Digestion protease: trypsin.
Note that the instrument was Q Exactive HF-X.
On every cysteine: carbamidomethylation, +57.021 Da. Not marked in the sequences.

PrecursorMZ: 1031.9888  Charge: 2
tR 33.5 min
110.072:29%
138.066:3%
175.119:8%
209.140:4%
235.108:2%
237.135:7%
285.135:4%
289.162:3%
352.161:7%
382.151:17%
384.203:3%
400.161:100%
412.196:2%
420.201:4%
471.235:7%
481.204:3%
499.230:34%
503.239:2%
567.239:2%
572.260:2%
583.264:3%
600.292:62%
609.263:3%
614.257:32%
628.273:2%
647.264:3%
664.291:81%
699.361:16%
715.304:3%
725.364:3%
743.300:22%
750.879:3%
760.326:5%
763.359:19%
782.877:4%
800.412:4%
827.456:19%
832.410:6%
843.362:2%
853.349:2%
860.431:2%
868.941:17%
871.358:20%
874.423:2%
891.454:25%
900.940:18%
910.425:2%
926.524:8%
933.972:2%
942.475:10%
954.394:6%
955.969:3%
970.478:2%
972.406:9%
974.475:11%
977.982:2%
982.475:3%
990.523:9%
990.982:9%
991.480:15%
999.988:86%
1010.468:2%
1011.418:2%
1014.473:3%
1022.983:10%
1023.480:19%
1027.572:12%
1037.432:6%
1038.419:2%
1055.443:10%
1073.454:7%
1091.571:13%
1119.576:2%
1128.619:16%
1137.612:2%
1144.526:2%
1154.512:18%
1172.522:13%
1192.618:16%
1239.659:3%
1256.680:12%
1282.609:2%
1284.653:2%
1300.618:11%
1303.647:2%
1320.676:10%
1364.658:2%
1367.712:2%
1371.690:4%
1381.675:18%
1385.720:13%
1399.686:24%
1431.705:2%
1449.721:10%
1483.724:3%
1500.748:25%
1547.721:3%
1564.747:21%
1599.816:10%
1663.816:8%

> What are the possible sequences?
DFHVDEQTTVKVPM(ox)MNR
Estimated confidence: 0.85
Other possibilities: DFHVDEQTTVKVPMM(ox)NR, 0.10
The fragments leave the site open.

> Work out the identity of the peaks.
| m/z | ion |
|---|---|
| 110.072 | immonium H |
| 175.119 | y1 |
| 209.140 | int HV-CO |
| 235.108 | a2 |
| 237.135 | int HV |
| 285.135 | int FH |
| 289.162 | y2 |
| 352.161 | int HVD |
| 382.151 | b3-H2O |
| 384.203 | int FHV |
| 400.161 | b3 |
| 420.201 | y3 |
| 471.235 | a4 |
| 481.204 | int HVDE |
| 499.230 | b4 |
| 503.239 | y4-CH4SO |
| 567.239 | y4 |
| 600.292 | y5-CH4SO |
| 614.257 | b5 |
| 647.264 | y5-NH3 |
| 664.291 | y5 |
| 699.361 | y6-CH4SO |
| 715.304 | a6 |
| 725.364 | y12++ |
| 743.300 | b6 |
| 750.879 | y13-CH4SO++ |
| 763.359 | y6 |
| 782.877 | y13++ |
| 800.412 | y14-CH4SO++ |
| 827.456 | y7-CH4SO |
| 832.410 | y14++ |
| 843.362 | a7 |
| 853.349 | b7-H2O |
| 868.941 | y15-CH4SO++ |
| 871.358 | b7 |
| 874.423 | y7-NH3 |
| 891.454 | y7 |
| 900.940 | y15++ |
| 926.524 | y8-CH4SO |
| 942.475 | y16-CH4SO++ |
| 954.394 | b8-H2O |
| 972.406 | b8 |
| 974.475 | y16++ |
| 990.523 | y8 |
| 999.988 | prec-CH4SO++ |
| 1022.983 | prec-H2O++ |
| 1023.480 | prec-NH3++ |
| 1027.572 | y9-CH4SO |
| 1055.443 | b9-H2O |
| 1073.454 | b9 |
| 1091.571 | y9 |
| 1128.619 | y10-CH4SO |
| 1144.526 | a10 |
| 1154.512 | b10-H2O |
| 1172.522 | b10 |
| 1192.618 | y10 |
| 1256.680 | y11-CH4SO |
| 1282.609 | b11-H2O |
| 1300.618 | b11 |
| 1303.647 | y11-NH3 |
| 1320.676 | y11 |
| 1371.690 | a12 |
| 1381.675 | b12-H2O |
| 1385.720 | y12-CH4SO |
| 1399.686 | b12 |
| 1431.705 | y12-H2O |
| 1449.721 | y12 |
| 1500.748 | y13-CH4SO |
| 1547.721 | y13-NH3 |
| 1564.747 | y13 |
| 1599.816 | y14-CH4SO |
| 1663.816 | y14 |

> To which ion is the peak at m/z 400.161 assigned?
The ion b3 gives the peak at m/z 400.161; it corresponds to the first 3 residues (DFH), charge 1+.

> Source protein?
Alpha-1-antiproteinase (SERPINA1, P34955, Bos taurus), residues 229 to 245.

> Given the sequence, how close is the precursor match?
Theory gives m/z 1031.9879; the error is then +0.9 ppm.